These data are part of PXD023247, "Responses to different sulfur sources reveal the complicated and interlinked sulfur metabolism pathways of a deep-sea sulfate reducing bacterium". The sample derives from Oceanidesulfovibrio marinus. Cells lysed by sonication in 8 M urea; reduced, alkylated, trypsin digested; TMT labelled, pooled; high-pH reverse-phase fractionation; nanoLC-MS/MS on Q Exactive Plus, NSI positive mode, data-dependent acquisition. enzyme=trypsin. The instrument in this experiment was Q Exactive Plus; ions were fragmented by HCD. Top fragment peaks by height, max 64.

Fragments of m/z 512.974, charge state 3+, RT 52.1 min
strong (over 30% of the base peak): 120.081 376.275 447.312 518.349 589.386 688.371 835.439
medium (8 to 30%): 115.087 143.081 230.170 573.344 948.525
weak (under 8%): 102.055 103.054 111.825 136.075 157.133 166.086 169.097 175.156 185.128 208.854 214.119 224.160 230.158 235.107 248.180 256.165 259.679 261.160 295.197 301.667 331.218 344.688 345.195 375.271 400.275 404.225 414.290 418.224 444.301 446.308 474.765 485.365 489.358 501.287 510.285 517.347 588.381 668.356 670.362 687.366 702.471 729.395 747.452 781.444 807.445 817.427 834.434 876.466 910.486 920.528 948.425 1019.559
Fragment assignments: [(376.275, "y1"), (447.312, "y2"), (224.160, "y2^2"), (518.349, "y3"), (259.679, "y3^2"), (589.386, "y4"), (295.197, "y4^2"), (702.471, "y5"), (331.218, "b1"), (444.301, "b2"), (573.344, "b3"), (688.371, "b4"), (835.439, "b5"), (948.525, "b6"), (1019.559, "b7"), (670.362, "b4-18"), (817.427, "b5-18"), (807.445, "a5"), (920.528, "a6"), (115.087, "AA-28 internal"), (143.081, "AA internal"), (157.133, "LA-28 internal"), (185.128, "LA internal"), (214.119, "AAA internal"), (256.165, "LAA internal"), (261.160, "FL internal"), (102.055, "E immonium"), (120.081, "F immonium"), (230.170, "whole tag")]
Assignment: [+229.1629]-TLEDFLAAAK[+229.1629]
Match probability: 99%
Mods: a TMT 6/10/11-plex tag on the N-terminus and a TMT 6/10/11-plex tag on K10
Formula: C65[13C]8H119N13[15N]2O20
Share of listed intensity explained: 90%
Species: Oceanidesulfovibrio marinus
Precursor neutral mass: 1535.900 Da
Order not shown by the fragments: none